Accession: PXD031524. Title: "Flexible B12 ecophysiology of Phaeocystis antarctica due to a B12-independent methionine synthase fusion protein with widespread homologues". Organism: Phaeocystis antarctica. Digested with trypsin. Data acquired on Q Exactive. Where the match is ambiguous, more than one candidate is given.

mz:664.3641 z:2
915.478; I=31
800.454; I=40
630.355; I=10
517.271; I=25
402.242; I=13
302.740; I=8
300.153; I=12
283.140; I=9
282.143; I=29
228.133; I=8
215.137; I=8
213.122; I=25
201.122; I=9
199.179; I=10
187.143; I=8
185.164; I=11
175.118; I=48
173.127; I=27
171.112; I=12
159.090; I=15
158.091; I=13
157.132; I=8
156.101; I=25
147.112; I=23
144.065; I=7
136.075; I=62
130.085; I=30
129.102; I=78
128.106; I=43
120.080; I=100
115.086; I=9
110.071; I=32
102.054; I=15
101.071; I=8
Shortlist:
1. (ac)-IGSIDGLLDNLR (confident, 99%)
Molecular formula: C57H98N16O20; Precursor mass error: -0.5 ppm; Bond coverage: 9 of 11; Protein's organism: Phaeocystis antarctica; Neutral mass: 1326.714 Da; Residues the ladder does not order: G6-L7, N10-L11
Ions assigned:
  128.11 a1
  156.10 b1
  158.09 y1-17
  175.12 y1
  213.12 b2
  282.14 b3-18
  300.15 b3
  402.24 y3
  517.27 y4
  630.36 y5
  800.45 y7
  915.48 y8